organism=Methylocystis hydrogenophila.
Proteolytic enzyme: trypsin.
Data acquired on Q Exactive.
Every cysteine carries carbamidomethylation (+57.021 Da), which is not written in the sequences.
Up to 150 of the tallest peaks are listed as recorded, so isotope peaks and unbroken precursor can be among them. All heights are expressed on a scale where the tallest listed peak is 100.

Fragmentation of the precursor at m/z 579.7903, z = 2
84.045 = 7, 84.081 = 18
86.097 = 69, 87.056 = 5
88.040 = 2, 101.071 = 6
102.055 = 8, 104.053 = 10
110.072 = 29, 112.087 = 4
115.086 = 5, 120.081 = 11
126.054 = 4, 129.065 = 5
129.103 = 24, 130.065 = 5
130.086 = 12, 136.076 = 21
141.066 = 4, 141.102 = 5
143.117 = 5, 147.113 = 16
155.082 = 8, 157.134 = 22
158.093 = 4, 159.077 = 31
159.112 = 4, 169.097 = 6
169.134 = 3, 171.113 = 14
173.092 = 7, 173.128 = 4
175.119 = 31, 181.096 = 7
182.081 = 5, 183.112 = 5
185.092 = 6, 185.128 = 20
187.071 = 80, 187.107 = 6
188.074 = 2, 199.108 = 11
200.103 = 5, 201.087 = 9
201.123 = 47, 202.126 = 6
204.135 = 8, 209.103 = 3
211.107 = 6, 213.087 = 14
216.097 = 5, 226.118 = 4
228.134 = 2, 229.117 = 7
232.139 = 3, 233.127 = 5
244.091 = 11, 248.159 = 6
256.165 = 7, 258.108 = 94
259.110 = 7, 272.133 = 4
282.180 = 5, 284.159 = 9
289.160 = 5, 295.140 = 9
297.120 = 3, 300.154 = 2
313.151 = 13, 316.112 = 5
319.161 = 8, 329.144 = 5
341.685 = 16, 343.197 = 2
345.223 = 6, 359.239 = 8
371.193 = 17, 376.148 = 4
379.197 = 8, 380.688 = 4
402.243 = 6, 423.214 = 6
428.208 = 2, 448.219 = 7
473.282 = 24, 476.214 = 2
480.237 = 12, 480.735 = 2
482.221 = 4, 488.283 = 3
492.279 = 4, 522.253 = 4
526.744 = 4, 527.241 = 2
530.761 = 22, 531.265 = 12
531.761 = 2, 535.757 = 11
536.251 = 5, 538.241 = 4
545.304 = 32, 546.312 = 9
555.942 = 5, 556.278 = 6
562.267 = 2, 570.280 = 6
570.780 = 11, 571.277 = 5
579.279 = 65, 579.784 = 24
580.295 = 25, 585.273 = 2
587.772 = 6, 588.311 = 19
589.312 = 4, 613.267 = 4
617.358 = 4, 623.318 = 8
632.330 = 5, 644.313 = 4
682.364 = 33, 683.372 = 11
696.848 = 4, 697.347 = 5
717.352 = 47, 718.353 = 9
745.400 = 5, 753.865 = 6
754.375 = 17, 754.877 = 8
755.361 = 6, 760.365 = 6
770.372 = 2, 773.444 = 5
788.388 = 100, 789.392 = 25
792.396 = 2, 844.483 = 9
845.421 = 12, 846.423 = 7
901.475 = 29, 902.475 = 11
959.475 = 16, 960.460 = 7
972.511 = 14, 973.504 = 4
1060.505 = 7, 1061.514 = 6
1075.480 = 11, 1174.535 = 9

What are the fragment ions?
175.12 (y1 +R); 289.16 (y2 +N); 402.24 (y3 +L); 473.28 (y4 +A); 588.31 (y5 +D); 717.35 (y6 +E); 788.39 (y7 +A); 901.48 (y8 +L); 972.51 (y9 +A); 187.07 (b2 +DA); 258.11 (b3 +A); 371.19 (b4 +L); 158.09 (y1-NH3); 272.13 (y2-NH3); 770.37 (y7-H2O); 88.04 (a1); 159.08 (a2); 343.20 (a4); 570.78 (p-H2O++); 157.13 (int AL-CO); 173.09 (int AE-CO); 185.13 (int AL); 201.09 (int AE); 228.13 (int LN); 256.17 (int AAL); 300.15 (int DAL); 316.11 (int AED); 84.05 (imm(E-H2O)); 86.10 (imm(L/I)); 87.06 (imm(N)); 102.06 (imm(E)); 112.09 (imm(R-NH3)); 188.07 (b2 M+1); 259.11 (b3 M+1); 571.28 (p-H2O++ M+1); 589.31 (y5 M+1); 718.35 (y6 M+1); 789.39 (y7 M+1); 902.48 (y8 M+1)

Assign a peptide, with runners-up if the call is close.
DAALAEDALNR
Certainty: high

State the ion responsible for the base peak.
You are looking at y7 at m/z 788.388, which corresponds to the last 7 residues (AEDALNR), charge 1+.

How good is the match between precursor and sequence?
The mass error is -1.4 ppm, as the calculated m/z is 579.7911.

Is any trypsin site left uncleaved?
Zero.